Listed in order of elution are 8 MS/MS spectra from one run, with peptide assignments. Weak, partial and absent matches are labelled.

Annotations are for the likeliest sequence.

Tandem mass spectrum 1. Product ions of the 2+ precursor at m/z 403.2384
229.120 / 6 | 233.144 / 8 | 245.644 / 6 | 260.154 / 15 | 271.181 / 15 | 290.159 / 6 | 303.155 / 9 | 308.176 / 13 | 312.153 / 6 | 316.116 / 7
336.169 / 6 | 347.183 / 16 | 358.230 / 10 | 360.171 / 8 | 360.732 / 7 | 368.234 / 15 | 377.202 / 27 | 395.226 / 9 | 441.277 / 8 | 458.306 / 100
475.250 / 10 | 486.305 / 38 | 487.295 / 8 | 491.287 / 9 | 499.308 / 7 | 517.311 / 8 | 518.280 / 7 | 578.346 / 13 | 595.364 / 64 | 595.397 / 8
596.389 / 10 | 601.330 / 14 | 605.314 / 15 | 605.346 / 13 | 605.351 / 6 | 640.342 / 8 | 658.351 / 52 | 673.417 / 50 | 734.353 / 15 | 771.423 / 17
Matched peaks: 458.306 is y4 | 595.364 is y5 | 518.280 is b5 | 271.181 is y2-NH3 | 441.277 is y4-NH3 | 578.346 is y5-NH3
Top hit: D(-18.01)LHGILR [90%]

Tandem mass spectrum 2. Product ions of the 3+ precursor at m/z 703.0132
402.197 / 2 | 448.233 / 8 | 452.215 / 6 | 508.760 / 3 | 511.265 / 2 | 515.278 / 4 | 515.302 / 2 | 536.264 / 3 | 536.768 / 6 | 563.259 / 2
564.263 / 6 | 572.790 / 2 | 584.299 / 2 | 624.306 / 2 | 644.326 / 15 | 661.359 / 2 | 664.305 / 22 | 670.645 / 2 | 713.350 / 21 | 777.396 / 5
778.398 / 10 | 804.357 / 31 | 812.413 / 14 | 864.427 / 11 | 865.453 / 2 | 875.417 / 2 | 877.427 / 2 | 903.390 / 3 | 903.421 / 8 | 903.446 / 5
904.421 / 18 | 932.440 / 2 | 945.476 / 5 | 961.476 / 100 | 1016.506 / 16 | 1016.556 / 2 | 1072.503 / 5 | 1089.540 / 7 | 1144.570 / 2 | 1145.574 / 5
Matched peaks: 961.476 is y8 | 1089.540 is y9 | 903.446 is y16 2+ | 945.476 is b9 | 1016.506 is b10 | 1144.570 is b11 | 1072.503 is y9-NH3 | 1145.574 is b11 isotope
Top hit: LEGM(+15.99)LAQSVAQQYHMAGVR via the M+2 peak [40%]

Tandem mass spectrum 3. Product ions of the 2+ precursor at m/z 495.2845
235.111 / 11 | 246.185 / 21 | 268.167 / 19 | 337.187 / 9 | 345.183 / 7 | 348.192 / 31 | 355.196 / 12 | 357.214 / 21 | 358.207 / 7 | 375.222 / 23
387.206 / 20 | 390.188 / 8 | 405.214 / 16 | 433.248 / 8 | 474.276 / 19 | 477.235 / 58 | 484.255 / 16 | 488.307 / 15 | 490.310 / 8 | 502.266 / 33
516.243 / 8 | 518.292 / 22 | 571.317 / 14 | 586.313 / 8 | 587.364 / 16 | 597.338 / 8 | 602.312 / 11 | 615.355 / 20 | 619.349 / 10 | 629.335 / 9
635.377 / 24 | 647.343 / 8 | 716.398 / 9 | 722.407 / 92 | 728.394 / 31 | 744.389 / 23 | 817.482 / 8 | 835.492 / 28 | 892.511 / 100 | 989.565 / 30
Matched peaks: 246.185 is y2 | 375.222 is y3 | 488.307 is y4 | 635.377 is y5 | 722.407 is y6 | 835.492 is y7 | 892.511 is y8 | 268.167 is b3 | 355.196 is b4 | 502.266 is b5 | 615.355 is b6 | 744.389 is b7 | 357.214 is y3-H2O | 817.482 is y7-H2O | 337.187 is b4-H2O | 484.255 is b5-H2O | 597.338 is b6-H2O | 716.398 is a7 | 989.565 is p | 348.192 is internal ISF | 405.214 is internal GISF | 477.235 is internal SFLE
Top hit: PGISFLEVK [99%]

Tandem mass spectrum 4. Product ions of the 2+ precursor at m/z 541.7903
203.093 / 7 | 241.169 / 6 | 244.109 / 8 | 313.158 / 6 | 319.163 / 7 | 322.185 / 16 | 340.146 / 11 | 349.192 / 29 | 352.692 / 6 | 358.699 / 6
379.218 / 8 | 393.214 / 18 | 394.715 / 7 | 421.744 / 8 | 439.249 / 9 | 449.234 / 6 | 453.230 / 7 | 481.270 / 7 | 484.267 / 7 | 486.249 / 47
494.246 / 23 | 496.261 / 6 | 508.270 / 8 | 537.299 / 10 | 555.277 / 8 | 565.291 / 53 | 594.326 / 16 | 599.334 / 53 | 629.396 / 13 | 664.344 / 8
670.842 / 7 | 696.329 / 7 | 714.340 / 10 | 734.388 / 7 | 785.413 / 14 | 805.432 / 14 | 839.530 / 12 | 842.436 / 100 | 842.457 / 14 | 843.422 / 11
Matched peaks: 349.192 is y3 | 486.249 is y4 | 599.334 is y5 | 785.413 is y6 | 393.214 is y6 2+ | 842.436 is y7 | 734.388 is b6 | 805.432 is b7 | 358.699 is b6-H2O 2+ | 244.109 is internal GW | 322.185 is internal LHA | 340.146 is internal HAM | 453.230 is internal LHAM | 508.270 is internal WLHA
Top hit: (+27.99)-LVGWLHAMK [85%]

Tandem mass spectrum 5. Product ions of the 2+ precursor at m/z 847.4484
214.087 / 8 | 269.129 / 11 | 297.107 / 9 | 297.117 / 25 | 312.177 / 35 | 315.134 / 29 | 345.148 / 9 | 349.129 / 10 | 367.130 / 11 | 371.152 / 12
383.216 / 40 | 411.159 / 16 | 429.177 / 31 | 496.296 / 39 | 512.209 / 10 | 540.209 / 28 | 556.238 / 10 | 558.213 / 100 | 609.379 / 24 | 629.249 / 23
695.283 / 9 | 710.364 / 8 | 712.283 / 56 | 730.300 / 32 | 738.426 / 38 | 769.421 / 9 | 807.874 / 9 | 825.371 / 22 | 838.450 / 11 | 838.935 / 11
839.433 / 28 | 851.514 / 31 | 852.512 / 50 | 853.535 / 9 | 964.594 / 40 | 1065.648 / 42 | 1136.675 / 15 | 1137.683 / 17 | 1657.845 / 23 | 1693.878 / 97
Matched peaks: 312.177 is y2 | 383.216 is y3 | 496.296 is y4 | 609.379 is y5 | 738.426 is y6 | 851.514 is y7 | 964.594 is y8 | 1065.648 is y9 | 1136.675 is y10 | 769.421 is y14 2+ | 315.134 is b4 | 429.177 is b5 | 558.213 is b6 | 629.249 is b7 | 730.300 is b8 | 297.117 is b4-H2O | 411.159 is b5-H2O | 540.209 is b6-H2O | 712.283 is b8-H2O | 825.371 is b9-H2O | 838.450 is p-H2O 2+ | 838.935 is p-NH3 2+ | 1693.878 is p | 1137.683 is y10 isotope
Top hit: (+27.99)-GAGTNEATIIEILAHR [90%]

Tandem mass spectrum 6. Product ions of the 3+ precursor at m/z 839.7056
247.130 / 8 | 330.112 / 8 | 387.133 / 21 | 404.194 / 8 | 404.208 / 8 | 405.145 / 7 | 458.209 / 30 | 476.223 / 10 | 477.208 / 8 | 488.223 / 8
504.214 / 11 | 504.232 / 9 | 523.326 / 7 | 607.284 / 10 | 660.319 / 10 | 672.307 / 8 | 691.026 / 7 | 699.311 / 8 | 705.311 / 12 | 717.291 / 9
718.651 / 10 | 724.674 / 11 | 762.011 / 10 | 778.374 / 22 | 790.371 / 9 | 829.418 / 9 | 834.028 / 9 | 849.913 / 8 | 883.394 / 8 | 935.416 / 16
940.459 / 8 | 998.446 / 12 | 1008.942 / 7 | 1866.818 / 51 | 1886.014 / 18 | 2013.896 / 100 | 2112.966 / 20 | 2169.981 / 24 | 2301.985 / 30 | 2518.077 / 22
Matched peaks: 778.374 is y8 | 458.209 is y9 2+ | 705.311 is y13 2+ | 790.371 is y15 2+ | 883.394 is y17 2+
Top hit: DSMGVFIDAGLMFESHTAGGTESR via the M+2 peak [60%]

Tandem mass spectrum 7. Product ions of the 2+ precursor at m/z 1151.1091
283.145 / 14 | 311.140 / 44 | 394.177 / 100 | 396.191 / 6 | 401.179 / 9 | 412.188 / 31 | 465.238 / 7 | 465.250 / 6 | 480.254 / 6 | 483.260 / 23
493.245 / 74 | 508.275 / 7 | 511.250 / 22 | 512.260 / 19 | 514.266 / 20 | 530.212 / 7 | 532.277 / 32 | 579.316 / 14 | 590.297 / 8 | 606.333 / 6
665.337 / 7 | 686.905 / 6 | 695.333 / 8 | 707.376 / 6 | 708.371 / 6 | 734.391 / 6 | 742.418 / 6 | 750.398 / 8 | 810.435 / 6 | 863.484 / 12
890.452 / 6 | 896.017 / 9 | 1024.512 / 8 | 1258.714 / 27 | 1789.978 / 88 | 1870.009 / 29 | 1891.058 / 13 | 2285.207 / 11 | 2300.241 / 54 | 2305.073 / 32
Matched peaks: 480.254 is y4 | 579.316 is y5 | 708.371 is y6 | 1258.714 is y11 | 1789.978 is y16 | 311.140 is b2 | 412.188 is b3 | 511.250 is b4 | 665.337 is b6 | 394.177 is b3-H2O | 493.245 is b4-H2O | 590.297 is b5-H2O | 1024.512 is b9-H2O | 283.145 is a2 | 483.260 is a4 | 2300.241 is p | 532.277 is internal PGYTI
Top hit: YFTVPGYTIPILNIEVSAFR via the M+1 peak [90%]

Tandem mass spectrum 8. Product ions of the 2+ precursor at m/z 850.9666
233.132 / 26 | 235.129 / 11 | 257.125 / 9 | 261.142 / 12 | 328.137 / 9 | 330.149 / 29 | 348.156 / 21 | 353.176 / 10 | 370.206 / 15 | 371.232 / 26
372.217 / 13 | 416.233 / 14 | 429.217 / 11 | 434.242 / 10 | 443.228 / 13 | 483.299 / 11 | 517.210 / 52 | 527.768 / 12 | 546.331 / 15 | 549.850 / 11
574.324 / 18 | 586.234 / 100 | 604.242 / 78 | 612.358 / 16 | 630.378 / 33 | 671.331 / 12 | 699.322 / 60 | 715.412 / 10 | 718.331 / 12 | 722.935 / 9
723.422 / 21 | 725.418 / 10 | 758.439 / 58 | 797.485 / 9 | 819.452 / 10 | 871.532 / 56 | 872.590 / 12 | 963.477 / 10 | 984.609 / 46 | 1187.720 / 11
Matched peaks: 630.378 is y5 | 758.439 is y6 | 871.532 is y7 | 984.609 is y8 | 722.935 is y12 2+ | 517.210 is b4 | 604.242 is b5 | 371.232 is y3-H2O | 372.217 is y3-NH3 | 586.234 is b5-H2O | 699.322 is b6-H2O | 257.125 is internal QQ | 348.156 is internal PYS | 370.206 is internal LQQ | 574.324 is internal PYSLL
Top hit: C(+39.99)LPYSLLLQQLELK [70%]

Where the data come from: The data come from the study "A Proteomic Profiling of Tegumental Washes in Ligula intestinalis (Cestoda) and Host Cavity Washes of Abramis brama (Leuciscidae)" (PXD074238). The study characterises the host–parasite interface between Ligula intestinalis plerocercoids and their fish host, the common bream. Proteomes of tegumental washes from the parasite surface and of body cavity washes from infected and uninfected bream were compared, with each sample run in duplicate. Proteolysis was carried out with trypsin. Spectra from timsTOF Pro.